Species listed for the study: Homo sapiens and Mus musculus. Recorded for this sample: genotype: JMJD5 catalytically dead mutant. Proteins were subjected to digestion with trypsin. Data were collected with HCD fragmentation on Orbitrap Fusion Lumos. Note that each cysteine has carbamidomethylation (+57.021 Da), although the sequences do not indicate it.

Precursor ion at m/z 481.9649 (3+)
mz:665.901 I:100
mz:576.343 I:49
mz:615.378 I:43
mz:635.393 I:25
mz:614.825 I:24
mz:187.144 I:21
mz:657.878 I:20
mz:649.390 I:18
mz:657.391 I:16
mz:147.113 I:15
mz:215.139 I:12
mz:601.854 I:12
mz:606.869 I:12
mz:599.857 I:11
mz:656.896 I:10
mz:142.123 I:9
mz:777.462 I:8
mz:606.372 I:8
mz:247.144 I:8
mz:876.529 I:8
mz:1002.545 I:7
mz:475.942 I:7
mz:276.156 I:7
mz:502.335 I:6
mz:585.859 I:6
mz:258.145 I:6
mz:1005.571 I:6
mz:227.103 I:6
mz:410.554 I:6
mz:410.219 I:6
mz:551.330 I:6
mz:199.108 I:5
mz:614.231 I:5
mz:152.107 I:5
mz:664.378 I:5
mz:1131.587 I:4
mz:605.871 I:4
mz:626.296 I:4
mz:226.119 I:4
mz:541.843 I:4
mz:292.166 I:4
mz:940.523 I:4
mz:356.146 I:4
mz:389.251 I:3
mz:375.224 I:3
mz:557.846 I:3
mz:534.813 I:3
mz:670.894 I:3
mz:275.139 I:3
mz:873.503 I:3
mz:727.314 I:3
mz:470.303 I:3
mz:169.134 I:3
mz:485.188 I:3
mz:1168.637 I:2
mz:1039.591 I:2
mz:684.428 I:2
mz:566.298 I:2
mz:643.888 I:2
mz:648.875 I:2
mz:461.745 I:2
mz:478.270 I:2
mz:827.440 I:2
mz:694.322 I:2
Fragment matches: 147.11 y1 +K, 541.84 y9²⁺, 615.38 y10²⁺ +F, 665.90 y11²⁺ +T, 215.14 b2 +IT, 599.86 b10²⁺, 649.39 b11²⁺ +V, 606.37 y10-H2O²⁺, 606.87 y10-NH3²⁺, 656.90 y11-H2O²⁺, 657.39 y11-NH3²⁺, 187.14 a2
Candidates:
1. ITFIRNSRPLVK (confidence 90%)
PTMs: none
Theoretical neutral mass: 1442.8722 Da
Precursor error: +0.5 ppm
Share of listed intensity explained: 45%
Likely co-fragmented peptide: LTPEEEEILNKK (3+, m/z 481.60): 389.25 y3, 502.34 y4, 873.50 y7, 1002.55 y8, 1131.59 y9